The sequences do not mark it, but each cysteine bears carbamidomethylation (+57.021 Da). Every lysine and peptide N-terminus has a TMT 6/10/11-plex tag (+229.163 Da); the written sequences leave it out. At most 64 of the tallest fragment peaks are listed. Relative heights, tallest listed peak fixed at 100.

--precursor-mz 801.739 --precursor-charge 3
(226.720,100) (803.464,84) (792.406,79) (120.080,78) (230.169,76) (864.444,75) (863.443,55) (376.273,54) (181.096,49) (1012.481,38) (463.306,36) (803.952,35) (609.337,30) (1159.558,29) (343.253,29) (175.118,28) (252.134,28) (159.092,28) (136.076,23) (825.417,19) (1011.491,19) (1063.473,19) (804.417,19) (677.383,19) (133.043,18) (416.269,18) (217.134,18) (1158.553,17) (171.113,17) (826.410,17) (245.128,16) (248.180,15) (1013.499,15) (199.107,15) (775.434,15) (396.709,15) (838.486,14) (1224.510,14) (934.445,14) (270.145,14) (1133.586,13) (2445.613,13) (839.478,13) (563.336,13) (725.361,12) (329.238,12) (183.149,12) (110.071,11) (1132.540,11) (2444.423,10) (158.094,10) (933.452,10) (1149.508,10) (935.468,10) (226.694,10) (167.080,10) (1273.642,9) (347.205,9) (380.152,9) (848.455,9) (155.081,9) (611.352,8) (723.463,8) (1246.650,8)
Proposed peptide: VSFNDAPTAIFWTDYVATR, firm
Modifications: only the fixed ones
Elemental formula: C109[13C]4H164N25[15N]O32
Bonds covered: 12 of 18
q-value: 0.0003
Annotation:
| m/z | ion |
|---|---|
| 120.080 | F immonium |
| 136.076 | Y immonium |
| 158.094 | y1-NH3 |
| 159.092 | W immonium |
| 175.118 | y1 |
| 230.169 | cleaved tag |
| 252.134 | internal-APT-H2O |
| 270.145 | internal-APT |
| 329.238 | b1 |
| 347.205 | y3 |
| 416.269 | b2 |
| 563.336 | b3 |
| 609.337 | y5 |
| 677.383 | b4 |
| 792.406 | b5 |
| 825.417 | y7 |
| 826.410 | y7 M+1 |
| 863.443 | b6 |
| 1011.491 | y8 |
| 1158.553 | y9 |
Probable co-eluting peptide: ISEEDMECPFVDFLSK, 3+, precursor 802.06. Ions: y1 376.273, y2 463.306, y4 723.463, y5 838.486, b6 934.445, b7 1063.473

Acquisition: Taxonomy: Arabidopsis thaliana. Conditions of this sample: material: whole seedlings. Digestion: trypsin. The instrument in this experiment was Q Exactive; ions were fragmented by HCD.